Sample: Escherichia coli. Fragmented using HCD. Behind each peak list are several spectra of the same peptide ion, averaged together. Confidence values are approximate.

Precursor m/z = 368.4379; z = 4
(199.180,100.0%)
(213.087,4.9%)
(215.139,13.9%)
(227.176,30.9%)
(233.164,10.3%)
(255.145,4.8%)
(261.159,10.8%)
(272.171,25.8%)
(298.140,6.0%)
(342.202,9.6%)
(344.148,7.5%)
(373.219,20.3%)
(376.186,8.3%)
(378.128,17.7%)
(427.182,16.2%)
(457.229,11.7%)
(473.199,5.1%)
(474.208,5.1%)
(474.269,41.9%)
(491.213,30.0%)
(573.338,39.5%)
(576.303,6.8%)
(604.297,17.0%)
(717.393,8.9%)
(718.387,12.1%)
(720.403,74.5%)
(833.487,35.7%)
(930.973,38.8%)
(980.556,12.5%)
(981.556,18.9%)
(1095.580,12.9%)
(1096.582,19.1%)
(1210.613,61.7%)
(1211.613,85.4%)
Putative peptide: LIDDFM[+15.9949]FVTTPR
Reliability: confident
PTMs: oxidation on M6 | Calculated mass: 1469.7225 Da | Residues whose order the peaks leave open: P11-R12
Marked peaks: y(2) +PR = 272.171; y(3) +T = 373.219; y(4) +T = 474.269; y(5) +V = 573.338; y(6) +F = 720.403; b(2) +LI = 227.176; b(3) +D = 342.202; b(4) +D = 457.229; b(5) +F = 604.297; y(2)-NH3 = 255.145; a(2) = 199.180; a(5) = 576.303; internal IDD = 344.148; internal DDF = 378.128; internal IDDF = 491.213